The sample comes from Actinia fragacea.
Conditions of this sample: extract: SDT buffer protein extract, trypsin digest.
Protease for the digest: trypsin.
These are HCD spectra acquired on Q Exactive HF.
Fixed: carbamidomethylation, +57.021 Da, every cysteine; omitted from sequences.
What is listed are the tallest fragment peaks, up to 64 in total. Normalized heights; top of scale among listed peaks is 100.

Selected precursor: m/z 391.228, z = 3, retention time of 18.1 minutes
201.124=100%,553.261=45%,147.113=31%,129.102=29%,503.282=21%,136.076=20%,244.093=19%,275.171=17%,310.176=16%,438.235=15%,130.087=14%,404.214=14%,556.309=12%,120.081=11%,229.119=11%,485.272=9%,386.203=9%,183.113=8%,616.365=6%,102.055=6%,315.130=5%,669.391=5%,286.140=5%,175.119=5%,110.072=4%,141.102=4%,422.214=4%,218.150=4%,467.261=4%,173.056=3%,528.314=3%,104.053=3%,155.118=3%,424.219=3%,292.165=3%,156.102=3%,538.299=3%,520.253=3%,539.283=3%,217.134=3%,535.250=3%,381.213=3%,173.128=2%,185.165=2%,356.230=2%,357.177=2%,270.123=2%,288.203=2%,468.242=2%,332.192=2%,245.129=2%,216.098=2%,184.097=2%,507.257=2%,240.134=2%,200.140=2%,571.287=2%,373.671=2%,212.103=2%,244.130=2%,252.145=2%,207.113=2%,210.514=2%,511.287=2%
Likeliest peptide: KLNEAIVEGAK - 99%
PTMs: none
Molecular formula: C51H90N14O17
Matched intensity: 64%
Cleavages seen: 8 of 10
Precursor neutral mass: 1170.662 Da
Assignments: y1 147.113; y2 218.150; y3 275.171; y4 404.214; y5 503.282; y5 2+ 252.145; y6 616.365; b3 356.230; b4 485.272; b5 556.309; b6 669.391; y1-H2O 129.102; y1-NH3 130.087; y2-H2O 200.140; y2-NH3 201.124; y4-H2O 386.203; b4-H2O 467.261; b4-NH3 468.242; b5-H2O 538.299; b5-NH3 539.283; a5 528.314; int NE-CO 216.098; int VE 229.119; int NE 244.093; int VEG 286.140; int NEA 315.130; int LNE 357.177; imm(E) 102.055